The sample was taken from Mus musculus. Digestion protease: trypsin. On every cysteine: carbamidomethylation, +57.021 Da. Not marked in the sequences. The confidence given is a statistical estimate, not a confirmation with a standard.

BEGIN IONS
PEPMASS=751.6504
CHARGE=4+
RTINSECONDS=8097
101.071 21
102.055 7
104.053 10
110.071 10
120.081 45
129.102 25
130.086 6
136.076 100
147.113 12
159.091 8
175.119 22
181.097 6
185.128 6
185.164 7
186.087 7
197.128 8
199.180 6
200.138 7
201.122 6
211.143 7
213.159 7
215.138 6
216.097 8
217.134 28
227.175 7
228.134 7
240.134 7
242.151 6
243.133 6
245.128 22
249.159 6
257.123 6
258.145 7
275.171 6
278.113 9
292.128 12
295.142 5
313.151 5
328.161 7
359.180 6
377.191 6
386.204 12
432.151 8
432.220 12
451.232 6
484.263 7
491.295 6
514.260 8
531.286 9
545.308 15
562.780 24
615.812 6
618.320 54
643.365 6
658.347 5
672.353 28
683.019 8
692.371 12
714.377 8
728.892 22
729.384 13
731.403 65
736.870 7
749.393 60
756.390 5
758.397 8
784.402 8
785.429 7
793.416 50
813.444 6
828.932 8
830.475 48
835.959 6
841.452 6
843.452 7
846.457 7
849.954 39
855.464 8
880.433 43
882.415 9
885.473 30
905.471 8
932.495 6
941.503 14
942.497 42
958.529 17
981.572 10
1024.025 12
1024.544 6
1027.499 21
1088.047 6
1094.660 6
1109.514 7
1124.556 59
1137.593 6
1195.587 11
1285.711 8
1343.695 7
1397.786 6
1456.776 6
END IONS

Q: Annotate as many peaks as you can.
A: 101.071: imm Q, 102.055: imm E, 104.053: imm M, 120.081: imm F, 175.119: y_1, 211.143: b_2, 216.097: int GTG, 228.134: int GVA, 240.134: int TGV-H2O, 258.145: int TGV, 313.151: int GPGT, 432.220: y_3, 491.295: b_9^2, 514.260: y_8^2, 545.308: y_4, 562.780: y_9^2, 692.371: y_5, 749.393: y_6, 846.457: b_17-H2O^2, 855.464: b_17^2, 880.433: y_7, 981.572: b_9, 1027.499: y_8, 1094.660: b_10, 1124.556: y_9, 1195.587: y_10, 1397.786: b_13

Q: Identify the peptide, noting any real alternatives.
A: LPFKPTTPVIM[+15.9949]VGPGTGVAPFMGFIQER
ID confidence: 99%

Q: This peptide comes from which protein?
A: NADPH--cytochrome P450 reductase (Por, P37040), residues 520 to 547.

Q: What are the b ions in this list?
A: b2, b9, b10, b13 and b17.